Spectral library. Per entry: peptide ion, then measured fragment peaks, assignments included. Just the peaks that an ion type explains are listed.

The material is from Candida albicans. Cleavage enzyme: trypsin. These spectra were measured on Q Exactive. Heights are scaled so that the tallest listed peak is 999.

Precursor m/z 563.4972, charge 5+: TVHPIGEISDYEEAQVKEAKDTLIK
201.123	184	b2
260.197	109	y2
338.181	291	b3
474.332	99	y4
605.331	107	b6
716.373	103	b7-H2O
728.405	117	y13-NH3++
734.383	999	b7
847.474	100	b8
882.979	228	y15++
899.509	103	y8-H2O
940.499	123	y16++
983.990	100	y17++
1045.614	106	y9
1472.839	506	y13
1601.875	838	y14
Certainty: 99%

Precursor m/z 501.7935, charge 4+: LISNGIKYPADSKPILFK
147.113	223	y1
199.180	572	a2
227.176	90	b2
259.104	182	int(SNG)
285.156	84	int(NGI)
294.181	282	y2
324.230	150	int(PIL)
372.191	133	int(ISNG)
407.268	145	y3
416.768	96	y7++
462.271	110	int(GIKY)
499.255	92	int(PADSK)
617.403	999	y5
832.531	87	y7
947.553	108	y8
1018.593	92	y9
1115.643	670	y10
1278.725	91	y11
1777.996	354	y16
Certainty: 99%